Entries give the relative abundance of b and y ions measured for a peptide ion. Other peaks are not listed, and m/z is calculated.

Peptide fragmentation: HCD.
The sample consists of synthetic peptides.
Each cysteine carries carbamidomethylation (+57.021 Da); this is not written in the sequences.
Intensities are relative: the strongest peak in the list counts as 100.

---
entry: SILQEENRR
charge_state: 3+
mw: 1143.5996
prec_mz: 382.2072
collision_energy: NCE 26
mass_to_charge: [175.12, 201.12, 223.14, 287.66, 331.22, 352.18, 416.21, 445.26, 472.75, 529.29, 574.31, 703.35, 831.41]
i: [2, 5, 1, 2, 1, 2, 11, 1, 100, 3, 1, 1, 1]
annotation: ["y1+", "b2+", "y3++", "y4++", "y2+", "y5++", "y6++", "y3+", "y7++", "y8++", "y4+", "y5+", "y6+"]

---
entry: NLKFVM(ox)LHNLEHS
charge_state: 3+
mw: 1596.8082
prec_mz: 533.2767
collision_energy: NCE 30
mass_to_charge: [106.05, 228.13, 243.11, 368.67, 372.15, 425.21, 485.24, 498.73, 500.28, 503.30, 548.27, 557.30, 599.28, 621.80, 678.36, 685.85, 736.34, 742.39, 749.40, 849.42, 862.49]
i: [25, 29, 36, 18, 6, 4, 8, 10, 17, 9, 24, 10, 30, 68, 45, 100, 22, 10, 7, 14, 7]
annotation: ["y1+", "b2+", "y2+", "y6++", "y3+", "y7++", "y4+", "y8++", "b8++", "b4+", "y9++", "b9++", "y5+", "y10++", "b11++", "y11++", "y6+", "y12++", "b6+", "y7+", "b7+"]

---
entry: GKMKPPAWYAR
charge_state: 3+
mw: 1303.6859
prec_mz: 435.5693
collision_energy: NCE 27
mass_to_charge: [175.12, 186.12, 205.11, 246.16, 271.66, 298.15, 317.16, 320.19, 355.70, 382.20, 409.22, 430.72, 445.26, 448.74, 494.77, 542.31, 560.29, 565.79, 595.30, 666.34, 710.40, 763.39, 860.44, 896.48]
i: [9, 15, 1, 8, 4, 2, 5, 5, 6, 10, 30, 100, 4, 3, 9, 4, 12, 2, 41, 13, 9, 18, 35, 2]
annotation: ["y1+", "b2+", "y3++", "y2+", "b5++", "y4++", "b3+", "b6++", "b7++", "y6++", "y3+", "y7++", "b4+", "b8++", "y8++", "b5+", "y9++", "b10++", "y4+", "y5+", "b7+", "y6+", "y7+", "b8+"]

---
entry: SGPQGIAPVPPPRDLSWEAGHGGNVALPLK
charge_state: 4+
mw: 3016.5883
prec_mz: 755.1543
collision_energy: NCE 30
mass_to_charge: [145.06, 147.11, 242.11, 260.20, 357.25, 370.17, 427.19, 470.33, 503.30, 531.81, 540.28, 541.37, 567.32, 611.31, 705.38, 708.37, 737.73, 803.10, 811.50, 826.78, 864.47, 868.53, 883.48, 1057.56, 1098.59, 1106.09, 1133.64, 1204.15, 1274.64]
i: [3, 38, 11, 11, 100, 11, 15, 9, 18, 7, 17, 5, 12, 9, 3, 3, 81, 25, 3, 28, 3, 17, 17, 9, 5, 49, 4, 8, 4]
annotation: ["b2+", "y1+", "b3+", "y2+", "y3+", "b4+", "b5+", "y4+", "y10++", "y11++", "b6+", "y5+", "y12++", "b7+", "y20+++", "b8+", "y21+++", "y23+++", "y8+", "y24+++", "y25+++", "y9+", "y26+++", "y20++", "b12+", "y21++", "y12+", "y23++", "b26++"]

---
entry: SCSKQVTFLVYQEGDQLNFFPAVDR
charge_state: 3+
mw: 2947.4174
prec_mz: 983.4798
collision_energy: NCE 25
mass_to_charge: [175.12, 290.15, 389.21, 460.25, 526.27, 557.30, 575.80, 704.37, 791.37, 851.44, 899.92, 938.44, 965.48, 992.48, 1049.50, 1051.52, 1078.57, 1123.03, 1150.59, 1206.63, 1313.66, 1321.65, 1378.68, 1507.72]
i: [14, 17, 6, 5, 16, 100, 6, 72, 16, 21, 6, 14, 54, 9, 5, 27, 19, 8, 35, 6, 10, 6, 21, 11]
annotation: ["y1+", "y2+", "y3+", "y4+", "b9++", "y5+", "b10++", "y6+", "b7+", "y7+", "y15++", "b8+", "y8+", "b17++", "b18++", "b9+", "y9+", "b19++", "b10+", "y10+", "b11+", "y11+", "y12+", "y13+"]

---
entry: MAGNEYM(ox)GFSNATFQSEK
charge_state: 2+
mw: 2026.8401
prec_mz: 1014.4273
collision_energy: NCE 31
mass_to_charge: [147.11, 203.08, 260.11, 276.16, 363.19, 374.15, 491.25, 503.19, 638.31, 666.26, 739.36, 763.34, 810.40, 813.29, 870.31, 913.39, 924.44, 1011.47, 1017.38, 1158.54, 1215.56, 1362.60, 1525.66]
i: [19, 23, 9, 12, 69, 21, 46, 31, 57, 9, 55, 4, 30, 3, 7, 2, 33, 86, 3, 20, 100, 32, 16]
annotation: ["y1+", "b2+", "b3+", "y2+", "y3+", "b4+", "y4+", "b5+", "y5+", "b6+", "y6+", "y13++", "y7+", "b7+", "b8+", "y16++", "y8+", "y9+", "b9+", "y10+", "y11+", "y12+", "y13+"]

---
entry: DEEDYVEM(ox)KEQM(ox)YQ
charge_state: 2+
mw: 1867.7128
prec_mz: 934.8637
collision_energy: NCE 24
mass_to_charge: [147.08, 245.08, 310.14, 374.12, 457.18, 489.15, 585.23, 609.26, 642.75, 652.21, 690.79, 706.78, 714.28, 748.31, 751.28, 780.30, 812.83, 842.37, 861.83, 880.32, 989.41, 1027.36, 1118.45, 1155.45, 1217.52, 1284.49, 1380.58, 1412.55, 1495.61, 1559.59]
i: [40, 40, 100, 25, 35, 59, 16, 2, 2, 75, 12, 13, 6, 13, 52, 63, 10, 40, 29, 17, 38, 17, 98, 5, 42, 15, 9, 12, 7, 8]
annotation: ["y1+", "b2+", "y2+", "b3+", "y3+", "b4+", "y4+", "y9++", "b10++", "b5+", "y10++", "b11++", "y5+", "y11++", "b6+", "b12++", "y12++", "y6+", "b13++", "b7+", "y7+", "b8+", "y8+", "b9+", "y9+", "b10+", "y10+", "b11+", "y11+", "b12+"]

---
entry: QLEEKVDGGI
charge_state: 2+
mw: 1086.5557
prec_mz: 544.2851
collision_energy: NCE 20
mass_to_charge: [132.10, 189.12, 242.15, 246.14, 361.17, 371.19, 421.72, 423.71, 460.24, 478.74, 480.26, 500.24, 588.34, 628.33, 717.38, 727.40, 842.43, 846.42, 899.45, 956.47, 959.50]
i: [56, 36, 48, 33, 31, 11, 2, 31, 18, 11, 6, 4, 59, 2, 66, 5, 5, 100, 4, 7, 10]
annotation: ["y1+", "y2+", "b2+", "y3+", "y4+", "b3+", "b7++", "y8++", "y5+", "b9++", "y9++", "b4+", "y6+", "b5+", "y7+", "b6+", "b7+", "y8+", "b8+", "b9+", "y9+"]

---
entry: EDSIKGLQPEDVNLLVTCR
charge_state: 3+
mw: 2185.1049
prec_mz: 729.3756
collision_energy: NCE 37
mass_to_charge: [175.12, 245.08, 332.11, 335.15, 436.20, 445.19, 535.27, 573.29, 606.79, 630.31, 648.35, 658.34, 743.39, 761.43, 769.89, 871.45, 871.47, 875.48, 968.50, 974.55, 1089.57, 1212.57, 1218.61, 1315.67]
i: [29, 14, 17, 8, 43, 4, 84, 4, 3, 7, 100, 6, 15, 34, 3, 26, 26, 55, 3, 13, 25, 12, 7, 11]
annotation: ["y1+", "b2+", "b3+", "y2+", "y3+", "b4+", "y4+", "b5+", "b11++", "b6+", "y5+", "y11++", "b7+", "y6+", "b14++", "b8+", "y15++", "y7+", "b9+", "y8+", "y9+", "b11+", "y10+", "y11+"]

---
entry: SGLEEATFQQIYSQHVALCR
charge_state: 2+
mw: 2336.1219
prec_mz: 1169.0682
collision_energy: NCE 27
mass_to_charge: [175.12, 335.15, 387.19, 448.23, 516.23, 519.27, 587.27, 618.34, 688.31, 755.40, 835.38, 875.94, 883.46, 911.46, 970.49, 975.98, 1040.50, 1091.50, 1133.55, 1204.58, 1246.64, 1374.69, 1502.75, 1649.82, 1719.80, 1750.87, 1818.87]
i: [19, 42, 14, 25, 17, 100, 23, 39, 26, 44, 11, 27, 13, 27, 80, 24, 13, 22, 94, 31, 39, 40, 33, 28, 11, 22, 28]
annotation: ["y1+", "y2+", "b4+", "y3+", "b5+", "y4+", "b6+", "y5+", "b7+", "y6+", "b8+", "y14++", "y7+", "y15++", "y8+", "y16++", "y17++", "b10+", "y9+", "b11+", "y10+", "y11+", "y12+", "y13+", "b15+", "y14+", "b16+"]